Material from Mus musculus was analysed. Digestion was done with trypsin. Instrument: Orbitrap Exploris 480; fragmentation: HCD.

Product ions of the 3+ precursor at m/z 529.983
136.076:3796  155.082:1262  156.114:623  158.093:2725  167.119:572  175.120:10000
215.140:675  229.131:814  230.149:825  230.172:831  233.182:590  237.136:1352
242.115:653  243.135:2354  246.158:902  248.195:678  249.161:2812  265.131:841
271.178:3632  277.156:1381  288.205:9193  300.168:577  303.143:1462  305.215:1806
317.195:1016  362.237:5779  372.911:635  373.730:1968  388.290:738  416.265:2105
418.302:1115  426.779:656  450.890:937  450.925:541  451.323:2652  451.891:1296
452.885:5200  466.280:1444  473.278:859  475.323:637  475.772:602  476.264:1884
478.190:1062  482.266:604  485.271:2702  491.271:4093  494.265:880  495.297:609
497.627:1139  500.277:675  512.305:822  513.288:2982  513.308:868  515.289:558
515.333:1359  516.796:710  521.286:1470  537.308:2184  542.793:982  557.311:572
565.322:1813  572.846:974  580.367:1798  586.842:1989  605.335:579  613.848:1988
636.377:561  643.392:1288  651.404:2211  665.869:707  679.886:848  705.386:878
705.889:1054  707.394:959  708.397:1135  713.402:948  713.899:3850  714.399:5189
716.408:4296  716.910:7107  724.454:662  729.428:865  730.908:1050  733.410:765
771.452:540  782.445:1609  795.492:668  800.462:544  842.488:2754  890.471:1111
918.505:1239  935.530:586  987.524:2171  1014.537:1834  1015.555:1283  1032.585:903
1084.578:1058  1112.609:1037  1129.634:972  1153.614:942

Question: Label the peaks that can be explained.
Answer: 175.120 -> y1 +R | 246.158 -> y2 +A | 317.195 -> y3 +A | 416.265 -> y4 +V | 515.333 -> y5 +V | 643.392 -> y6 +Q | 771.452 -> y7 +Q | 842.488 -> y8 +A | 1014.537 -> y10 +GD | 418.302 -> b1 +[+304.2071]-L | 373.730 -> b4++ +RGD | 473.278 -> b6++ +AQ | 537.308 -> b7++ +Q | 586.842 -> b8++ +V | 636.377 -> b9++ +V | 158.093 -> y1-NH3 | 229.131 -> y2-NH3 | 300.168 -> y3-NH3 | 1153.614 -> y11-NH3 | 729.428 -> b4-NH3 | 800.462 -> b5-NH3 | 305.215 -> cleaved tag

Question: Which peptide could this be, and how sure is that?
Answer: [+304.2071]-LRGDAQQVVAAR
Match confidence: very high, 99%